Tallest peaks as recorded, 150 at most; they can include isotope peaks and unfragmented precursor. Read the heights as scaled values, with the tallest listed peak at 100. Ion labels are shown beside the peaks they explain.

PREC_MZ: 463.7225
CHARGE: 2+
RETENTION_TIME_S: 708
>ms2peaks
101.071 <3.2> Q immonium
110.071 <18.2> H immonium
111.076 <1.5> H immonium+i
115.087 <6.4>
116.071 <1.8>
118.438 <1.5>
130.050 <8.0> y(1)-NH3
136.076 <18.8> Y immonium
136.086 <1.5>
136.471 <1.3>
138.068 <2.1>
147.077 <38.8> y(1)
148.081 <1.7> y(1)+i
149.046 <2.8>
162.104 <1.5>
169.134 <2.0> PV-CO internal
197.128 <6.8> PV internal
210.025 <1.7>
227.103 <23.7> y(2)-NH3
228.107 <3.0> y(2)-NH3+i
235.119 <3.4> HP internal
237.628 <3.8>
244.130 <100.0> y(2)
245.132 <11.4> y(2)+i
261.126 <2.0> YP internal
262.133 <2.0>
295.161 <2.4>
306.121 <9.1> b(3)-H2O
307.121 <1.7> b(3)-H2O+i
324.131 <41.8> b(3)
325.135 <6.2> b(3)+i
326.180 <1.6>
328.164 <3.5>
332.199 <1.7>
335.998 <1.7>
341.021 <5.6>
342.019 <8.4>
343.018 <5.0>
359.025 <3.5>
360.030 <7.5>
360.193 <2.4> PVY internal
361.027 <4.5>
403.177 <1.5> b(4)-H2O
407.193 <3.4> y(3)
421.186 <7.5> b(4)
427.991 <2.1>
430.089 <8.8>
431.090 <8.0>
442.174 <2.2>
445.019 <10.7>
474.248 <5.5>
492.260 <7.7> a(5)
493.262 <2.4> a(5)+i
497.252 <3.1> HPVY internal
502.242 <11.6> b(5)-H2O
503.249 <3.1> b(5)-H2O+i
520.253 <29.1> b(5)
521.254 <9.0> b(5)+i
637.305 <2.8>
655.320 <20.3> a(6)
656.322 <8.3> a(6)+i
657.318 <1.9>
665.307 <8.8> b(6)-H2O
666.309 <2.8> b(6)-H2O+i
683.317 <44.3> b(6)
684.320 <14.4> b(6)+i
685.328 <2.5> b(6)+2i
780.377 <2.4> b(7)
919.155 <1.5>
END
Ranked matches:
1. EGHPVYPQ, probability 98%
Modifications: none
Molecular formula: C42H59N11O13
Backbone bonds with an ion: 5 of 7
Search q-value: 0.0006
Taxon: Homo sapiens
Specificity: one end was not made by the enzyme

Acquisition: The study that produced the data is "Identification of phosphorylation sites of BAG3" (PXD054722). The origin of the sample is Homo sapiens. Conditions of this sample: strain: HEK293; material: cells; genotype: BAG3-FLAG + CaMKIIδ(D-S)-Myc overexpression; extract: anti-FLAG immunoprecipitate, BAG3 gel band, trypsin digest. For digestion, trypsin was used. Peptides were fragmented with HCD and the spectra were recorded on Q Exactive.